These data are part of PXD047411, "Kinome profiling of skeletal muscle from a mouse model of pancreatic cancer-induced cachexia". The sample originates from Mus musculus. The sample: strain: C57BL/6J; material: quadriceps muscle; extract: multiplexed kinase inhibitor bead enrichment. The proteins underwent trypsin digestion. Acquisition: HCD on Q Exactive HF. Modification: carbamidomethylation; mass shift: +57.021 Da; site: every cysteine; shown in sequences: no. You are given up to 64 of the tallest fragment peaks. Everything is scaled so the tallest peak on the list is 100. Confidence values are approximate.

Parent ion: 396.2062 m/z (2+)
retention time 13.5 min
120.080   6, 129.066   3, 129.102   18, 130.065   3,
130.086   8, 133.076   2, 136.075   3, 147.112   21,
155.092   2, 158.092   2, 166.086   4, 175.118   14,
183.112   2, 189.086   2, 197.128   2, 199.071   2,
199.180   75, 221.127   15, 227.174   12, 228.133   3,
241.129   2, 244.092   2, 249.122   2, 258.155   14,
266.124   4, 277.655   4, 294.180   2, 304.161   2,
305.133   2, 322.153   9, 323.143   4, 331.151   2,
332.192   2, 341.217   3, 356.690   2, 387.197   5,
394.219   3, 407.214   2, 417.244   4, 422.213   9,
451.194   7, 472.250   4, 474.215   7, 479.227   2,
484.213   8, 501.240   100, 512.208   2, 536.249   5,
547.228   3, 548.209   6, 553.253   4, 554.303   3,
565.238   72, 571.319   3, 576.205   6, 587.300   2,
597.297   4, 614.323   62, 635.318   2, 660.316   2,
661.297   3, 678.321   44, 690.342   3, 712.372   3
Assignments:
- 147.112: y1 +K
- 451.194: y4 +CGS
- 678.321: y6 +NL
- 228.133: b2 +IN
- 341.217: b3 +L
- 129.102: y1-H2O
- 130.086: y1-NH3
- 660.316: y6-H2O
- 661.297: y6-NH3
- 331.151: y6-NH3²⁺
- 387.197: precursor-H2O²⁺
Peptide call: INLCGSK, probability 90%
Modified residues: only the fixed ones
Elemental formula: C32H58N10O11S
Error: -3.6 ppm
Explained intensity: 18%
Taxon: Mus musculus
Precursor neutral mass: 790.398 Da
Specificity: one end was not made by the enzyme
Order not shown by the fragments: C4-S6